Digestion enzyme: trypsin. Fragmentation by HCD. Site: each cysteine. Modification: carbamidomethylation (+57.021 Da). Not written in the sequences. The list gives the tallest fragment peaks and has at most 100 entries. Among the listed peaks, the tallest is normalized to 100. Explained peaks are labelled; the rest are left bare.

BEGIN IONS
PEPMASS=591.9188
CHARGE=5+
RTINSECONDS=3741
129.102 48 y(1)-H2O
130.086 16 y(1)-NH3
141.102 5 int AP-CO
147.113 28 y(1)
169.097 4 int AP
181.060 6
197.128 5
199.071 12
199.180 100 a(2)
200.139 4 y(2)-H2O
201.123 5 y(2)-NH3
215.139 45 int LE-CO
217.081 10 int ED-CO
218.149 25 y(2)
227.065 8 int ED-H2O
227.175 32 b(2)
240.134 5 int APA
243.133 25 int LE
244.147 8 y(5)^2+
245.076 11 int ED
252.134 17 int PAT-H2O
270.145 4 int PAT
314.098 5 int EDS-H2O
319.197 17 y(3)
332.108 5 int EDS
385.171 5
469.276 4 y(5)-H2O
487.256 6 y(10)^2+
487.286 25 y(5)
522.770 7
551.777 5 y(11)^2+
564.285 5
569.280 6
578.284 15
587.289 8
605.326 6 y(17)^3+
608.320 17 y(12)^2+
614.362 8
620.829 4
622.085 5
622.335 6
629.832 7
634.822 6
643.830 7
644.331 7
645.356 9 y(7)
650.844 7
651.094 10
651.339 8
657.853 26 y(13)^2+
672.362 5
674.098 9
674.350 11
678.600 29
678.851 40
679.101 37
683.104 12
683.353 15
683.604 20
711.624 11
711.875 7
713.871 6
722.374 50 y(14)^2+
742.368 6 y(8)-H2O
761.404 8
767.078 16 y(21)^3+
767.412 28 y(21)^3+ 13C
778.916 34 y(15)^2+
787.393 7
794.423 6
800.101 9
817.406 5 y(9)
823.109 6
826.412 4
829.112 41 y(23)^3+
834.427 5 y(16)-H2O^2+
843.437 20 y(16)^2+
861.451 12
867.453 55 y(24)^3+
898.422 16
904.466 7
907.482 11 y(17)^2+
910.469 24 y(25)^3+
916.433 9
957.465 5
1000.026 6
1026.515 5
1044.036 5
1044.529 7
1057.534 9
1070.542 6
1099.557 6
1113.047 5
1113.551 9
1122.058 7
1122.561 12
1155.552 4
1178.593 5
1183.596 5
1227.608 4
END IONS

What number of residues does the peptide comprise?
27 residues long.

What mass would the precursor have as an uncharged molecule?
From (m/z − 1.00728) × 5 we get 2954.558 Da.

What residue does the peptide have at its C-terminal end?
K, lysine.

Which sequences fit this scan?
1) LLEDSVSRLEKEIEVLERGDSAPATAK	firm, 99%

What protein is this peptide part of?
Paralemmin-1 (PALM, O75781), residues 83 to 109.

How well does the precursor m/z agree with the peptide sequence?
The error is +0.5 ppm, given a calculated m/z of 591.9185.